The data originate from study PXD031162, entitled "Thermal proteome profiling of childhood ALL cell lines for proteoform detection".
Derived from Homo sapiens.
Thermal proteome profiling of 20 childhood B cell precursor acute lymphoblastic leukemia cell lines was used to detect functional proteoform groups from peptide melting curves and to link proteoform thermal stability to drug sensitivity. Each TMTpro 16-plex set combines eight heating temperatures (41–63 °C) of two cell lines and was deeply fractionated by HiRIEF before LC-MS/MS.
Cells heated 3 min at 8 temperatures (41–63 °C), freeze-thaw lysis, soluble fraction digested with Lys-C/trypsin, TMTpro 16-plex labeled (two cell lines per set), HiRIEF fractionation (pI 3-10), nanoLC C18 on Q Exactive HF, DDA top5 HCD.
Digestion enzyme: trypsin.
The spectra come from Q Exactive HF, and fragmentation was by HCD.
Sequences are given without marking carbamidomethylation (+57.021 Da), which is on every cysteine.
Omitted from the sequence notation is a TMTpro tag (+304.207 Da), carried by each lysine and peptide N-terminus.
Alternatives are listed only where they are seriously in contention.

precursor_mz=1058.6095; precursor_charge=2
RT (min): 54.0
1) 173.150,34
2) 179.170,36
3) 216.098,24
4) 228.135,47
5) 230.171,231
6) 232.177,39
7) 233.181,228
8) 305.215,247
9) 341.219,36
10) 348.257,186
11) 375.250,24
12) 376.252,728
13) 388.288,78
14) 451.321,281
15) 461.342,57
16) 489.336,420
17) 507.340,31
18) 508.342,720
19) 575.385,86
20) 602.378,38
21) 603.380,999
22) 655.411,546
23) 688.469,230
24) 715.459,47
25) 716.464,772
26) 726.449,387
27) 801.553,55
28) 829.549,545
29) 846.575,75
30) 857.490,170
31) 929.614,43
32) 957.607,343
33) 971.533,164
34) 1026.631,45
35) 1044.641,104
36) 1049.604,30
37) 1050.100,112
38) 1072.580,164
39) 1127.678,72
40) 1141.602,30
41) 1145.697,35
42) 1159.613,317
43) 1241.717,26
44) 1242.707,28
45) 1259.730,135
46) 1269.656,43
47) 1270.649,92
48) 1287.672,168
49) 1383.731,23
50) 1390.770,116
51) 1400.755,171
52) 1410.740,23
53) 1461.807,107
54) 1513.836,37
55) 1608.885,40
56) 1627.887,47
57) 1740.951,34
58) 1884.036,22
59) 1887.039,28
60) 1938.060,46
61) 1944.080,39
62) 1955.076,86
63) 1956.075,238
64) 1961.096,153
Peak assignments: 451.321 [y1] | 508.342 [y2] | 655.411 [y3] | 726.449 [y4] | 857.490 [y5] | 971.533 [y6] | 1072.580 [y7] | 1159.613 [y8] | 1287.672 [y9] | 1400.755 [y10] | 1513.836 [y11] | 1627.887 [y12] | 376.252 [b1] | 489.336 [b2] | 603.380 [b3] | 716.464 [b4] | 829.549 [b5] | 957.607 [b6] | 1044.641 [b7] | 1145.697 [b8] | 1259.730 [b9] | 1390.770 [b10] | 1461.807 [b11] | 1608.885 [b12] | 1141.602 [y8-H2O] | 1269.656 [y9-H2O] | 1270.649 [y9-NH3] | 1383.731 [y10-NH3] | 1026.631 [b7-H2O] | 1127.678 [b8-H2O] | 1241.717 [b9-H2O] | 1242.707 [b9-NH3] | 348.257 [a1] | 461.342 [a2] | 575.385 [a3] | 688.469 [a4] | 801.553 [a5] | 929.614 [a6] | 1049.604 [parent-H2O^2] | 1050.100 [parent-NH3^2] | 216.098 [internal QS] | 228.135 [internal LN] | 341.219 [internal LNI] | 305.215 [intact tag]
Ranked matches:
#1 ALNILQSTNMAFGK (0.99)
Mods: only the fixed ones
Chemical formula: C82[13C]14H160N20[15N]4O26S
Error: +1.8 ppm
Share of listed intensity explained: 86%
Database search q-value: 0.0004
Protein: Replication factor C subunit 5 (RFC5, P40937)
Location: 216-229
Residues the ladder does not order: none